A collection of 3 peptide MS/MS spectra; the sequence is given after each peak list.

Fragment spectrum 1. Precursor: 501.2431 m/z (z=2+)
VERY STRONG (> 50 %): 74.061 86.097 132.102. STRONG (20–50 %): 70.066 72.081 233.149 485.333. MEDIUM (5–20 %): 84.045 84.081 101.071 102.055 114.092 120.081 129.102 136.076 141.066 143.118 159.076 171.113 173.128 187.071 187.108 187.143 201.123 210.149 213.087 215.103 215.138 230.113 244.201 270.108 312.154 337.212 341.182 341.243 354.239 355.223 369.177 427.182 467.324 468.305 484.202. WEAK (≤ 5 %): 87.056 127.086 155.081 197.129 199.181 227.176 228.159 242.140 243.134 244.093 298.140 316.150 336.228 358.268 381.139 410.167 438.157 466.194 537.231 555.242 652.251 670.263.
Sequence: GEGPDVDVTL
Match confidence: 0.99
Monoisotopic mass: 1000.4713 Da | Mass error: +0.3 ppm | Share of listed intensity explained: 67% | Bond coverage: 6 of 9 | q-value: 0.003 | Order not fixed by the main ion series: G1-E2, P4-V6
Annotated peaks: 132.102 = y1, 233.149 = y2, 187.071 = b2, 244.093 = b3, 555.242 = b6, 670.263 = b7, 114.092 = y1-H2O, 215.138 = y2-H2O, 537.231 = b6-H2O, 652.251 = b7-H2O, 159.076 = a2, 127.086 = int(GP-CO), 155.081 = int(GP), 173.128 = int(VT-CO), 187.108 = int(DV-CO), 201.123 = int(VT), 213.087 = int(PD), 215.103 = int(DV), 270.108 = int(GPD), 298.140 = int(DVT-H2O), 312.154 = int(PDV), 316.150 = int(DVT), 369.177 = int(GPDV), 427.182 = int(PDVD), 70.066 = imm. P, 72.081 = imm. V, 74.061 = imm. T, 84.045 = imm. E-H2O, 86.097 = imm. L/I, 102.055 = imm. E

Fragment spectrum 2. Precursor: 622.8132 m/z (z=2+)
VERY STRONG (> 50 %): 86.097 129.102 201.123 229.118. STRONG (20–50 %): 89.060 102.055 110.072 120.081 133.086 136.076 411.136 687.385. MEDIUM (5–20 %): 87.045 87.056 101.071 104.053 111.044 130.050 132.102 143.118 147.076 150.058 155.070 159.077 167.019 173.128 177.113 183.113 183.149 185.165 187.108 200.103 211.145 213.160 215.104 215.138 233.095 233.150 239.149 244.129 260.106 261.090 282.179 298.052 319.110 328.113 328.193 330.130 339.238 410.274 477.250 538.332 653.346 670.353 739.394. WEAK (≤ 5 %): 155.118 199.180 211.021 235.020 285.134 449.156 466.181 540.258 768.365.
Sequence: VEVDDPLKAQM
Match confidence: 0.90
Monoisotopic mass: 1243.6118 Da | Mass error: +0.0 ppm | Share of listed intensity explained: 47% | Bond coverage: 4 of 10 | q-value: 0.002 | Order not fixed by the main ion series: V1-E2, V3-D5, P6-L7, K8-Q10
Annotated peaks: 150.058 = y1, 477.250 = y4, 687.385 = y6, 229.118 = b2, 260.106 = y2-H2O, 261.090 = y2-NH3, 670.353 = y6-NH3, 201.123 = a2, 328.113 = int(DDP), 330.130 = int(VDD), 339.238 = int(PLK), 410.274 = int(PLKA), 538.332 = int(PLKAQ), 86.097 = imm. L/I, 101.071 = imm. Q, 102.055 = imm. E, 104.053 = imm. M

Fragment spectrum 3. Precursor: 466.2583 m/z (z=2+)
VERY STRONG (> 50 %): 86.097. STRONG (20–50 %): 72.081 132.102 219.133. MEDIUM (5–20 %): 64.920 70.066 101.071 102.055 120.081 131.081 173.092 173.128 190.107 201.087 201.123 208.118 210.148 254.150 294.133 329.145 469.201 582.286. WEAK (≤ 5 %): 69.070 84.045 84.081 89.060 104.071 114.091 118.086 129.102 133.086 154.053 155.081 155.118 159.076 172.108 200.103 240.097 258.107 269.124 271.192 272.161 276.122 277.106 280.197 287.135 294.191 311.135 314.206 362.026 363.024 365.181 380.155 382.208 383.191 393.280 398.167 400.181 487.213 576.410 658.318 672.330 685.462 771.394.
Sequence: AEQASILSL
Match confidence: 0.95
Monoisotopic mass: 930.5022 Da | Mass error: -0.2 ppm | Share of listed intensity explained: 67% | Bond coverage: 6 of 8 | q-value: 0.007 | Order not fixed by the main ion series: A1-E2
Annotated peaks: 132.102 = y1, 219.133 = y2, 201.087 = b2, 329.145 = b3, 400.181 = b4, 487.213 = b5, 114.091 = y1-H2O, 201.123 = y2-H2O, 314.206 = y3-H2O, 311.135 = b3-H2O, 469.201 = b5-H2O, 582.286 = b6-H2O, 173.092 = a2, 131.081 = int(AS-CO), 159.076 = int(AS), 172.108 = int(QA-CO), 200.103 = int(QA), 240.097 = int(EQ-H2O), 254.150 = int(ASI-H2O), 258.107 = int(EQ), 269.124 = int(QAS-H2O), 272.161 = int(ASI), 287.135 = int(QAS), 84.045 = imm. E-H2O, 86.097 = imm. L/I, 101.071 = imm. Q, 102.055 = imm. E

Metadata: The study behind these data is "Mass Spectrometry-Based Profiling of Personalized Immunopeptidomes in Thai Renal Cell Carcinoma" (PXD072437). In terms of species, the sample is from Homo sapiens. Immunopeptidomes of renal cell carcinoma tumours from 13 patients were profiled to find tumour-specific HLA class I ligands and neoantigens. Patient exome sequencing gave personalised protein databases. Peptides were identified by database search and de novo sequencing, and each tumour's peptides were fractionated and run as a fraction series. Enzyme: none (no digestion step). Data were collected on Q Exactive HF.